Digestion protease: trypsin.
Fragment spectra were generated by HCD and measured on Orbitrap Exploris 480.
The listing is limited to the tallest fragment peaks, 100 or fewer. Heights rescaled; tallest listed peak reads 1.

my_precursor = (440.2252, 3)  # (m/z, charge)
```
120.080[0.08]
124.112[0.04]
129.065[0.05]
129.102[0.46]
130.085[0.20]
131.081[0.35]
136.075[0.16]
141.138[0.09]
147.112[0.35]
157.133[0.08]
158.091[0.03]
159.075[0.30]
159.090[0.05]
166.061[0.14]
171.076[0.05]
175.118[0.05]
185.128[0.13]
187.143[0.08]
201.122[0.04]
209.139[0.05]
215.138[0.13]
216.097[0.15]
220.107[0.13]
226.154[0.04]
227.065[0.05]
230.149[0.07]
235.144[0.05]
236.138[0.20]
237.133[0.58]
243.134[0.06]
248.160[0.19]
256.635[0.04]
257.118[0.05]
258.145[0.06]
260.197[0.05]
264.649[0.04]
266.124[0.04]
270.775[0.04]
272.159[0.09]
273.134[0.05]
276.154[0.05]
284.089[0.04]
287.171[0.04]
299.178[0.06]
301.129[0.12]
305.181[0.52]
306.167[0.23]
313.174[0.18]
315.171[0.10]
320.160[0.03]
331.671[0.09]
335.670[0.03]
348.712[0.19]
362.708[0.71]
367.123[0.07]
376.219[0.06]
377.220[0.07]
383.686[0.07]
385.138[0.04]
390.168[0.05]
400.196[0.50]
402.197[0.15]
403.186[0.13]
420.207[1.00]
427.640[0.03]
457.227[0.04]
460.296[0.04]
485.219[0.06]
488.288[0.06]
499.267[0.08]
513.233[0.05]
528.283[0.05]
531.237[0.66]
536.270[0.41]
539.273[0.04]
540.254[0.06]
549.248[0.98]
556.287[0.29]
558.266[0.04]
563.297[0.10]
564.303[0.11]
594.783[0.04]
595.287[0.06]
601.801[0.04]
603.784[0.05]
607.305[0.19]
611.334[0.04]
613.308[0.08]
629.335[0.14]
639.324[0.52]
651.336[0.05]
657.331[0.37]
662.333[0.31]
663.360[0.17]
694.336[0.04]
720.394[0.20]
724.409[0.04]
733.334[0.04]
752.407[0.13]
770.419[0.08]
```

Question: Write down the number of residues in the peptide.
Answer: 12 amino acid residues.

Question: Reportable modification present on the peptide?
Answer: Yes, it bears deamidation on N9.

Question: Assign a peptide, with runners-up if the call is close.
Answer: VHYVGTLEN[+0.9840]GTK
Confidence in the match: 99%

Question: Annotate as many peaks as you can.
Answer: 147.11 -> y1, 248.16 -> y2, 305.18 -> y3, 420.21 -> y4, 549.25 -> y5, 662.33 -> y6, 331.67 -> y6(2+), 237.13 -> b2, 400.20 -> b3, 499.27 -> b4, 556.29 -> b5, 657.33 -> b6, 770.42 -> b7, 129.10 -> y1-H2O, 130.09 -> y1-NH3, 230.15 -> y2-H2O, 287.17 -> y3-H2O, 402.20 -> y4-H2O, 531.24 -> y5-H2O, 266.12 -> y5-H2O(2+), 639.32 -> b6-H2O, 320.16 -> b6-H2O(2+), 752.41 -> b7-H2O, 209.14 -> a2, 629.34 -> a6, 131.08 -> int(GT-CO), 159.08 -> int(GT), 187.14 -> int(TL-CO), 215.14 -> int(TL), 243.13 -> int(LE), 258.15 -> int(VGT), 272.16 -> int(GTL), 273.13 -> int(HY-CO), 301.13 -> int(HY), 136.08 -> imm. Y

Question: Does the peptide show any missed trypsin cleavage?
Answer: No.

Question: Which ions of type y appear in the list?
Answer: y1, y2, y3, y4, y5 and y6.